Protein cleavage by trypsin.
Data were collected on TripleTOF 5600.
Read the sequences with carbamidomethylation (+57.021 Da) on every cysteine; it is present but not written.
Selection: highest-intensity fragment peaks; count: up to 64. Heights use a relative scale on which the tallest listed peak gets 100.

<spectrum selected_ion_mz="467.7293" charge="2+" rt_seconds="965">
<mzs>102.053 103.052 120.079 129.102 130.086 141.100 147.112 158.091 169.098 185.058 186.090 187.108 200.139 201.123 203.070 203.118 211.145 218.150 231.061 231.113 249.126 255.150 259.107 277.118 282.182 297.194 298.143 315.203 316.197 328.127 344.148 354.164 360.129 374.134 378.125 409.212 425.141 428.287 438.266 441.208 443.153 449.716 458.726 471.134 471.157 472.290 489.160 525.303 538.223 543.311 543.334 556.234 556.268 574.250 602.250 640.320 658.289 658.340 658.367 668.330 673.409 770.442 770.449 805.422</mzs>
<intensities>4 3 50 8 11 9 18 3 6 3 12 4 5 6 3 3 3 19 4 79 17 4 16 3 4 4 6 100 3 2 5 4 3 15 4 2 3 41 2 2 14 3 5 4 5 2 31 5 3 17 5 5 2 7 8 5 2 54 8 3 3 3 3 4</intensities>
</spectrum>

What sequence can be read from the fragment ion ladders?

The precursor's neutral mass is 933.444 Da, given m/z 467.7293 and charge 2+.

y ladder, starting at 19.018 for water plus a proton, read from the C-terminus:
y1 147.112: +128.094 = K
y2 218.150: +71.038 = A
y3 315.203: +97.053 = P
y4 428.287: +113.084 = L/I
y5 543.311: +115.024 = D
y6 658.340: +115.029 = D
MH+ minus the last y ion: 276.11 = possibly E + F

Putting the steps together: (276.11 Da)DDLPAK. This is not a full sequence. L is written for L/I.

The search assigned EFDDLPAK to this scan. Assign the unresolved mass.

EF weighs 276.111, for the gap of 276.11.
Total: 933.444 Da calculated, 933.444 Da from the precursor.

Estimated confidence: 0.99
Matched peaks: 147.112 y1 +K; 218.150 y2 +A; 315.203 y3 +P; 428.287 y4 +L; 543.311 y5 +D; 658.340 y6 +D; 277.118 b2 +EF; 129.102 y1-18; 130.086 y1-17; 200.139 y2-18; 201.123 y2-17; 297.194 y3-18; 525.303 y5-18; 640.320 y6-18; 259.107 b2-18; 374.134 b3-18; 489.160 b4-18; 602.250 b5-18; 102.053 a1; 249.126 a2; 458.726 precursor-18^2; 141.100 int PA-28; 169.098 int PA; 211.145 int LP; 231.061 int DD; 282.182 int LPA; 344.148 int DDL; 120.079 immonium F